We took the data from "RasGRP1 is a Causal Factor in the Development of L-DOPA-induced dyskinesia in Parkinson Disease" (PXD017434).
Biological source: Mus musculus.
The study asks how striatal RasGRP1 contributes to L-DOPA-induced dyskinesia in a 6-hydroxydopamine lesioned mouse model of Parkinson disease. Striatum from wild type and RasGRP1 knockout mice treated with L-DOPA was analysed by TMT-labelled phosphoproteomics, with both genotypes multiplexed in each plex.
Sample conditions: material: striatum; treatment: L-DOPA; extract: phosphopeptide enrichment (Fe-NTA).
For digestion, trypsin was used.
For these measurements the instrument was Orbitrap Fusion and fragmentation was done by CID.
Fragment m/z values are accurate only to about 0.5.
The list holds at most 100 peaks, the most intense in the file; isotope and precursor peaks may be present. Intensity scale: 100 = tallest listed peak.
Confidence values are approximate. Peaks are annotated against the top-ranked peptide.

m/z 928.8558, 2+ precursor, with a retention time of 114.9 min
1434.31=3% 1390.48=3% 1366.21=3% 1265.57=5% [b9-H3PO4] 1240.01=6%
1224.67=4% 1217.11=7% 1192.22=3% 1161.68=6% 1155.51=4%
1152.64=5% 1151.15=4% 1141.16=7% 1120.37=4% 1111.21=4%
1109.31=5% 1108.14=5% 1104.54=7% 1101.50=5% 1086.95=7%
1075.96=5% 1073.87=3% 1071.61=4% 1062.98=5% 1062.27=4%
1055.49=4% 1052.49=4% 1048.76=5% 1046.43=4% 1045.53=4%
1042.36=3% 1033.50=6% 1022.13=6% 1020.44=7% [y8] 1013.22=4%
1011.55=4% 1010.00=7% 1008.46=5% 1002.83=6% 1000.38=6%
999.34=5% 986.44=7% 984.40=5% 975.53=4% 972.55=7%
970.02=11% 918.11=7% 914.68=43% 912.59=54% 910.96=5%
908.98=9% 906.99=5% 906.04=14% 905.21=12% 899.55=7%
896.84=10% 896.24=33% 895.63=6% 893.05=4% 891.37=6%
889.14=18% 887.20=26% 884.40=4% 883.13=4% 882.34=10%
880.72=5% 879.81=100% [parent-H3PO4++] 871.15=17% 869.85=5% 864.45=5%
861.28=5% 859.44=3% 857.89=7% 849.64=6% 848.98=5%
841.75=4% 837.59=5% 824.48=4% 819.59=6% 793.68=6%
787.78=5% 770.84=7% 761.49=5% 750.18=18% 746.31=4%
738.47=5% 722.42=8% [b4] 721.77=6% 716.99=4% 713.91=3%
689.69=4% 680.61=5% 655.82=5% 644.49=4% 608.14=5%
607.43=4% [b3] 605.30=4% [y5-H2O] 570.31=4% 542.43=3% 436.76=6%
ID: [+229.1629]-DFDDDS[+79.9663]DDEATFR
Conf.: 95%
Could also be: -
Elemental formula: C71[13C]4H107N17[15N]O35P | Matched intensity: 16% | Organism: Mus musculus | Stretches of unproven order: D1-D3, S6-R13